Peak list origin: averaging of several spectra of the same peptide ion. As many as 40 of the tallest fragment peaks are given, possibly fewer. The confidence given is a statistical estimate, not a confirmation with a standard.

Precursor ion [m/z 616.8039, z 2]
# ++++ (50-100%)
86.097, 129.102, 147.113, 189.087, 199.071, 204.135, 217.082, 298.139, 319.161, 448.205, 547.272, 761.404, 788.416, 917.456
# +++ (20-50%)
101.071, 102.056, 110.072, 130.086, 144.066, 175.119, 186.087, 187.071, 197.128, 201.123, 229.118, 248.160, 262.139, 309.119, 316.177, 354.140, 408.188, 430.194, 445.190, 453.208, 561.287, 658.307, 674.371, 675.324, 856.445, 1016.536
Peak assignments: 147.113: y1 +K, 204.135: y2 +G, 319.161: y3 +N(deam), 448.205: y4 +E, 561.287: y5 +I, 674.371: y6 +I, 761.404: y7 +S, 187.071: b2 +EG, 129.102: y1-H2O, 130.086: y1-NH3, 430.194: y4-H2O, 102.056: a1, 86.097: L/I immonium
Best candidate: EGAN(deam)VSIIEN(deam)GK, probability 0.99
Mods: deamidation on N4 and deamidation on N10; Chemical formula: C51H85N13O22; Calculated monoisotopic mass: 1231.5932 Da; Bond coverage: 8 of 11; Protein match: Putative acid--amine ligase YgiC (ygiC, P0ADT5); Position in protein: 308-319; Organism: Escherichia coli
Apparently also in the isolation window: DTVEIQGEVDK, charge 2, m/z 616.80; its peaks: 217.082: b2, 262.139: y2, 445.190: b4, 547.272: y5, 675.324: y6, 788.416: y7, 917.456: y8, 1016.536: y9

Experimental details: Sample source (organism): Escherichia coli. The fragmentation method was HCD.